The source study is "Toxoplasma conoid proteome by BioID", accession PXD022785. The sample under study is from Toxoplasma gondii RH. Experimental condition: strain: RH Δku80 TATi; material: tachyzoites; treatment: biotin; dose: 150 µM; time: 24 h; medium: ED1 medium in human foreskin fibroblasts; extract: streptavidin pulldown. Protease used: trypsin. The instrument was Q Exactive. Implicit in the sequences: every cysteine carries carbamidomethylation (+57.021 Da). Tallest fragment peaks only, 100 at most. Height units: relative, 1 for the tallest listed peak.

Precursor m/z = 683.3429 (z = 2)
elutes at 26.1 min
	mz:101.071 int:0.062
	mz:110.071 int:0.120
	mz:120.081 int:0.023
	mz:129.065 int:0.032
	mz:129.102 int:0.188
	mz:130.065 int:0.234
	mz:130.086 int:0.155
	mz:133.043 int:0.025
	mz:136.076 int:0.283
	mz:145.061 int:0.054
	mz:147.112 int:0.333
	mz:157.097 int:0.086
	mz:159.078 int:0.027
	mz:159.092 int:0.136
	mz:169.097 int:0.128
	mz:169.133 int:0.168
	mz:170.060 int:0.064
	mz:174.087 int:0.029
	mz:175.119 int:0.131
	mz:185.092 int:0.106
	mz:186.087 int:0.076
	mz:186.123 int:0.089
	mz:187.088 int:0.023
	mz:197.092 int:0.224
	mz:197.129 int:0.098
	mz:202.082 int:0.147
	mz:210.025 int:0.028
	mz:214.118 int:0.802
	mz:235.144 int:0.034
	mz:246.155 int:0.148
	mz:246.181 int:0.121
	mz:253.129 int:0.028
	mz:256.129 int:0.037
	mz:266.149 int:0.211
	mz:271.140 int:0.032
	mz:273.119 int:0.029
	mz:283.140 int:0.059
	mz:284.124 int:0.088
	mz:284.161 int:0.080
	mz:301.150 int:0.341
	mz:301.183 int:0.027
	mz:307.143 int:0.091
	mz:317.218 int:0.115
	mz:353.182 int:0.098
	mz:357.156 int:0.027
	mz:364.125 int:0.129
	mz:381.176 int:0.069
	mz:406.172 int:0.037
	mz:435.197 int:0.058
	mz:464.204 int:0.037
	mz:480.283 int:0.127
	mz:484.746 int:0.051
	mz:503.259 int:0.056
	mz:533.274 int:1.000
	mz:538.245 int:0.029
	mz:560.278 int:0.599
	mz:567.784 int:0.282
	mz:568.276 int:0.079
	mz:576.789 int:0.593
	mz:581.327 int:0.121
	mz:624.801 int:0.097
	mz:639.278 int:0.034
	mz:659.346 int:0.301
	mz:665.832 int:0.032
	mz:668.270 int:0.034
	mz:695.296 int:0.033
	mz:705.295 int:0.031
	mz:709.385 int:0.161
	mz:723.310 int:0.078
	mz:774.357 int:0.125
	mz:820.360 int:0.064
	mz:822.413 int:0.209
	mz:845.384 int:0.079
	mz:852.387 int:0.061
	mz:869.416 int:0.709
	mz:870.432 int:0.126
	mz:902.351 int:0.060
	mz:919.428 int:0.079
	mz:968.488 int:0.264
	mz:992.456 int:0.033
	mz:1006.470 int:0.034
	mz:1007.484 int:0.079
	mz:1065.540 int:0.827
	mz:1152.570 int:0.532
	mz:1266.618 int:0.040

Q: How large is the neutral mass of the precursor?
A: Taking the proton mass 1.00728 off the m/z and then multiplying by 2 gives 1364.671 Da.

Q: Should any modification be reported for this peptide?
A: Modifications to report: none.

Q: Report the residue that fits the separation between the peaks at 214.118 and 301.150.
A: A residue mass of 87.032, that of serine (S), matches the observed gap of 87.032.

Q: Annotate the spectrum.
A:
  147.112 y1
  246.181 y2
  317.218 y3
  480.283 y4
  581.327 y5
  709.385 y6
  869.416 y7
  968.488 y8
  484.746 y8 2+
  1065.540 y9
  533.274 y9 2+
  1152.570 y10
  576.789 y10 2+
  1266.618 y11
  214.118 b2
  301.150 b3
  129.102 y1-H2O
  130.086 y1-NH3
  852.387 y7-NH3
  567.784 y10-H2O 2+
  568.276 y10-NH3 2+
  624.801 y11-H2O 2+
  197.092 b2-NH3
  283.140 b3-H2O
  284.124 b3-NH3
  381.176 b4-NH3
  186.123 a2
  157.097 internal-SP-CO
  169.133 internal-PV-CO
  174.087 internal-NS-CO
  185.092 internal-SP
  197.129 internal-PV
  202.082 internal-NS
  266.149 internal-SPV-H2O
  284.161 internal-SPV
  357.156 internal-PVC
  101.071 immonium Q
  133.043 immonium C(cam)
  136.076 immonium Y

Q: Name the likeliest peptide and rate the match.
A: VNSPVCQTYAVK
P(correct): 0.99

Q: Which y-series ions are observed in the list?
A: y1, y2, y3, y4, y5, y6, y7, y8, y9, y10 and y11.

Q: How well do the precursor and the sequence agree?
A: A theoretical m/z of 683.3452 puts the error at -3.4 ppm.

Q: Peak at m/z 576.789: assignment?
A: The ion y10 2+ gives the peak at m/z 576.789; it corresponds to the last 10 residues (SPVCQTYAVK), charge 2+.